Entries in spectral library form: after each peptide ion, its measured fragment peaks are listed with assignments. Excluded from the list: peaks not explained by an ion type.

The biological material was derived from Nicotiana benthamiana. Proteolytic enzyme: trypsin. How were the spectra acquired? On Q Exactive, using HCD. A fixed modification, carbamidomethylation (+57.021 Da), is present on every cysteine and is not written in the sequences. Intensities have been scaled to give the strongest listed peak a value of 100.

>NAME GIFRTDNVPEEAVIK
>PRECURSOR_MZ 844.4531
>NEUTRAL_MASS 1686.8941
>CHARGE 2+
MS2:
227.1015=34 = internal PE
260.1963=39 = y2
356.1459=36 = internal PEE
359.2657=17 = y3
430.3014=12 = y4
629.8099=30 = b11 2+
665.3253=31 = b12 2+
690.3542=20 = b6
785.4401=30 = y7
875.4695=16 = a8
903.4659=100 = b8
1129.5562=12 = b10
1258.6055=21 = b11
1329.6405=38 = b12
1428.7123=50 = b13
Probability correct: 99%

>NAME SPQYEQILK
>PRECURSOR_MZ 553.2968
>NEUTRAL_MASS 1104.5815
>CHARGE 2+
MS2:
157.0972=94 = a2
185.0917=66 = b2
260.1968=50 = y2
421.1731=34 = internal QYE
452.2523=32 = y7-H2O 2+
501.2681=27 = y8-NH3 2+
509.7827=100 = y8 2+
630.3794=44 = y5
904.4733=99 = y7-NH3
921.5038=72 = y7
Probability correct: 99%